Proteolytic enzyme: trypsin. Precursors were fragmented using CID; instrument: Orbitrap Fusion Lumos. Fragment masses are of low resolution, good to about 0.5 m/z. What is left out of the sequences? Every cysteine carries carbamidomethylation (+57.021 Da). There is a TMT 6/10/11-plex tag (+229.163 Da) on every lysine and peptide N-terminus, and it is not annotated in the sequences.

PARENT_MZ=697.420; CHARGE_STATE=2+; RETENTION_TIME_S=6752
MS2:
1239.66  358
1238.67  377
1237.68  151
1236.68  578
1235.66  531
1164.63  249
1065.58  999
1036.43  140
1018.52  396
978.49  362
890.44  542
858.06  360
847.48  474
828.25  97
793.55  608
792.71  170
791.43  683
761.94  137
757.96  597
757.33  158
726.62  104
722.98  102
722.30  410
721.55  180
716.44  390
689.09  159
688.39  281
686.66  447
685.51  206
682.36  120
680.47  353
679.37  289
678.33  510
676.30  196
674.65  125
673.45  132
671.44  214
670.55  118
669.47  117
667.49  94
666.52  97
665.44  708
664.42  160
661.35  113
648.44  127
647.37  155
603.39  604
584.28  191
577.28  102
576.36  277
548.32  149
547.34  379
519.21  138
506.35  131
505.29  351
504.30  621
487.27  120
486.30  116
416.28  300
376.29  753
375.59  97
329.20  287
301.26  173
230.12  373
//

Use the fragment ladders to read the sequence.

Precursor m/z 697.420 at 2+ works out to 1392.825 Da neutral mass.

y series | from C-terminus | start H2O + H+ (19.018):
y1 376.29: +357.27 = K(+229.16)
y2 504.30: +128.01 = Q
y3 603.39: +99.09 = V
y4 716.44: +113.05 = L/I
y5 847.48: +131.04 = M
y6 978.49: +131.01 = M
y7 1065.58: +87.09 = S
Whole peptide (MH+) minus the last y ion: 328.25 = V with the terminal +229.16

Take a proton (1.007) as the start and read the b series from the N-terminus:
b1 329.20: +328.19 = V with the terminal +229.16
b2 416.28: +87.08 = S
b3 547.34: +131.06 = M
b4 678.33: +130.99 = M
b5 791.43: +113.10 = L/I
b6 890.44: +99.01 = V
b7 1018.52: +128.08 = Q
Gap from the last b ion to MH+ - H2O: 357.30 = K(+229.16)

The peptide in the match is VSMMLVQK, at 1392.824 Da by calculation. The masses do not tell L from I, so that choice is not read from the ladders.

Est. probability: 0.99
Explained peaks: 1065.58 (y7), 376.29 (y1), 791.43 (b5), 504.30 (y2), 603.39 (y3), 890.44 (b6), 678.33 (b4), 847.48 (y5), 1018.52 (b7), 716.44 (y4), 547.34 (b3), 978.49 (y6), 416.28 (b2), 679.37 (b4+i), 329.20 (b1), 688.39 (precursor-H2O²⁺), 301.26 (a1), 548.32 (b3+i), 519.21 (a3), 487.27 (y2-NH3), 486.30 (y2-H2O)